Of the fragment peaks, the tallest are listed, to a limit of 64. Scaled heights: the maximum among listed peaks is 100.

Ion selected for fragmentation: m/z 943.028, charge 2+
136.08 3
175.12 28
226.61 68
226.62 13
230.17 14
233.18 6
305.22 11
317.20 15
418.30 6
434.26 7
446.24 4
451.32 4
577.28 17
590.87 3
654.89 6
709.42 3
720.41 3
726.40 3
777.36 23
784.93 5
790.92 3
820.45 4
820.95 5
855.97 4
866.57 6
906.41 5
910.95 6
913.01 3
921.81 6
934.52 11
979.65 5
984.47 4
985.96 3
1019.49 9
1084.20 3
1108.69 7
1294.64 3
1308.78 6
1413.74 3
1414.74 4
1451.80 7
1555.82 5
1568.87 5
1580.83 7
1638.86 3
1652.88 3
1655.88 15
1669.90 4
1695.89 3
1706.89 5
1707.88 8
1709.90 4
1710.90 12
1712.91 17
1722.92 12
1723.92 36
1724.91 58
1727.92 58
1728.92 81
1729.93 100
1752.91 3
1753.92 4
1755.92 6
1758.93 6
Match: (tmtpro)-EK(tmtpro)LEAEMEAAR
Confidence in the match: 0.99
Molecular formula: C68[13C]14H139N17[15N]4O26S
Theoretical neutral mass: 1884.0272 Da
Bond coverage: 9 of 10
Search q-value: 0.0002
Protein's organism: Mus musculus
Measured neutral mass: 1884.041 Da
What each peak is:
mz,ion
175.12,y(1)
305.22,cleaved tag
317.20,y(3)
434.26,b(1)
446.24,y(4)
577.28,y(5)
654.89,b(6)++
720.41,b(7)++
726.40,y(10)++
777.36,y(7)
784.93,b(8)++
820.45,b(9)++
820.95,b(9)++ isotope
855.97,b(10)++
866.57,b(2)
906.41,y(8)
934.52,precursor-NH3++
979.65,b(3)
1019.49,y(9)
1108.69,b(4)
1308.78,b(6)
1451.80,y(10)
1568.87,b(8)

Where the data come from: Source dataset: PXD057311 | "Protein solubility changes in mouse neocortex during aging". The biological material was derived from Mus musculus. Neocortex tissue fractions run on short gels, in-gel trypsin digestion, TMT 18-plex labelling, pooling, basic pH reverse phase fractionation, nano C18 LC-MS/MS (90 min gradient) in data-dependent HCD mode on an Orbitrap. Conditions of this sample: run type: fraction series; material: neocortex; fraction: basic pH fraction 54. For digestion, trypsin was used. Instrument = Orbitrap Exploris 480; fragmentation = HCD.